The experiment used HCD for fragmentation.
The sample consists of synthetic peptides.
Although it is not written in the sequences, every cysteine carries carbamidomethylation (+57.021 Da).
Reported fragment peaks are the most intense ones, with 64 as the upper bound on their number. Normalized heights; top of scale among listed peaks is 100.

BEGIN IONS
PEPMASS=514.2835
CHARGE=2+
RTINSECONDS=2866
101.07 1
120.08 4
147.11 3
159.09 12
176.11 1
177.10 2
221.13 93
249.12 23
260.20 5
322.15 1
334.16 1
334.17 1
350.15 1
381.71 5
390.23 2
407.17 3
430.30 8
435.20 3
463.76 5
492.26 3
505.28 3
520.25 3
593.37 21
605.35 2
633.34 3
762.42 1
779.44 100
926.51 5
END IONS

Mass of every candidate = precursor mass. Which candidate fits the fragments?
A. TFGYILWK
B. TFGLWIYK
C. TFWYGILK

Select C (TFWYGILK).

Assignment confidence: 99%
Assignments:
imm. F	120.08
y1	147.11
imm. W	159.09
a2	221.13
b2	249.12
y2	260.20
int(WY-CO)	322.15
int(FW)	334.16
int(YGI)	334.17
int(WY)	350.15
y6-NH3^2+	381.71
y6^2+	390.23
int(WYG)	407.17
y4	430.30
b3	435.20
y7^2+	463.76
precursor-H2O^2+	505.28
int(WYGI)	520.25
y5	593.37
y6-NH3	762.42
y6	779.44
y7	926.51